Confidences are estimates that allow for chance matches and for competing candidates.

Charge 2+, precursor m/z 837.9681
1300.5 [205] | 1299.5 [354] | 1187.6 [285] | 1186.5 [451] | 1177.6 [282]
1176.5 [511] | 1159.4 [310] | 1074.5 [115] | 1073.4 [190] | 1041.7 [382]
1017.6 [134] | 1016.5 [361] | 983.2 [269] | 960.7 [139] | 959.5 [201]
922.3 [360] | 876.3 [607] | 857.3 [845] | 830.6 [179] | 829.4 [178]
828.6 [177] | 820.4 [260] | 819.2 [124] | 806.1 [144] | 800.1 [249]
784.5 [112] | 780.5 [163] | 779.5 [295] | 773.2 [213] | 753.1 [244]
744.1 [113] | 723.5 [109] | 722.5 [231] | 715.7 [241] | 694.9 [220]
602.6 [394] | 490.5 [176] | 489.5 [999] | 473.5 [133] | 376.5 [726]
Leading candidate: VAQSLC(cam)GEDLIIK(tmt) (0.99)
Mods: carbamidomethylation on C6 and a TMT 6/10/11-plex tag on K13 | Monoisotopic mass: 1673.9225 Da | Cleavages seen: 9 of 12 | Protein: TAR DNA-binding protein 43 (Tardbp, Q921F2) | Protein's organism: Mus musculus | Order not fixed by the main ion series: V1-A2, Q3-L5
Peak labels:
m/z 489.5: y2+
m/z 376.5: y1+
m/z 1176.5: y8+
m/z 1186.5: b11+
m/z 602.6: y3+
m/z 1016.5: y7+
m/z 1299.5: b12+
m/z 779.5: y12-H2O++
m/z 1187.6: b11+ M+1
m/z 1177.6: y8+ M+1
m/z 753.1: y11++
m/z 715.7: y4+
m/z 1300.5: b12+ M+1
m/z 959.5: y6+
m/z 1073.4: b10+
m/z 830.6: y5+
m/z 490.5: y2+ M+1
m/z 960.7: y6+ M+1
m/z 1017.6: y7+ M+1
m/z 1074.5: b10+ M+1
m/z 744.1: y11-H2O++

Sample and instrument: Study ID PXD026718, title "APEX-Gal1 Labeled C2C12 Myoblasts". The biological material was derived from Mus musculus. The study looks for cell-surface interaction partners of the glycan binding protein galectin-1 in mouse myoblasts, since these interactions influence myogenic differentiation. A proximity labeling (APEX) galectin-1 construct biotinylated nearby proteins, which were enriched on streptavidin and quantified by TMT-multiplexed LC-MS/MS. Lysate methanol-precipitated, dissolved in urea, reduced with TCEP, alkylated with iodoacetamide, biotinylated proteins enriched on streptavidin beads, trypsin digested, TMT labeled and pooled; EASY PepMap RSLC C18 nanoLC on Orbitrap Fusion Tribrid. Sample conditions: strain: C2C12; material: myoblast cells; treatment: APEX-galectin-1 proximity labeling; extract: streptavidin enrichment of biotinylated proteins. Digestion of the proteins employed trypsin. Spectra were acquired by CID fragmentation; the instrument was Orbitrap Fusion. Fragment m/z values are accurate only to about 0.5.